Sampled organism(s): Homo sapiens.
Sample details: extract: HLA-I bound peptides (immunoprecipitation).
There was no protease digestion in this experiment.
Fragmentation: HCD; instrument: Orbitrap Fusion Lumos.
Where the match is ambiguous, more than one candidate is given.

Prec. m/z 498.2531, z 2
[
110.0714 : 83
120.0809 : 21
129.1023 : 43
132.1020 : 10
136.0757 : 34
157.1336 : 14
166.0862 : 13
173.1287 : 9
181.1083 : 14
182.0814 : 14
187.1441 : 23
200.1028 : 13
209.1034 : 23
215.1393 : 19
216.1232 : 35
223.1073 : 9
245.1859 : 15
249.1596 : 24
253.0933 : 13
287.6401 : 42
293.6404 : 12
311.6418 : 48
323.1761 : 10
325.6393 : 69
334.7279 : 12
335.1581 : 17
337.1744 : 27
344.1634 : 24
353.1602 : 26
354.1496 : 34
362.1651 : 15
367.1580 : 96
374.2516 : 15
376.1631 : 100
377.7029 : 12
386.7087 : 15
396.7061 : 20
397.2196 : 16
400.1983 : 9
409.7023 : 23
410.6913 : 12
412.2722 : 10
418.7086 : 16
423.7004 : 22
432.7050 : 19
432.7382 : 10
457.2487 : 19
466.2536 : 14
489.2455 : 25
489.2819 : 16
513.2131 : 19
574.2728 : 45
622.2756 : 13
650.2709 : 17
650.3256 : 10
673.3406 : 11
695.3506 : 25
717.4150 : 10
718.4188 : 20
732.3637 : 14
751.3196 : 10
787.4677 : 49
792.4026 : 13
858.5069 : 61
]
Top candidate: HDM[Oxidation]LHTLL (very high, 99%)
Modified residues: oxidation on M3
Calculated mass: 994.4906 Da
Bonds covered: 5 of 7
Ions assigned: 110.0714 -> immonium H, 132.1020 -> y1, 245.1859 -> y2, 253.0933 -> b2, 325.6393 -> b5++, 367.1580 -> b6-H2O++, 376.1631 -> b6++, 423.7004 -> b7-H2O++, 432.7050 -> b7++, 466.2536 -> precursor-CH4SO++, 489.2455 -> precursor-H2O++, 513.2131 -> b4, 622.2756 -> a5, 650.2709 -> b5, 751.3196 -> b6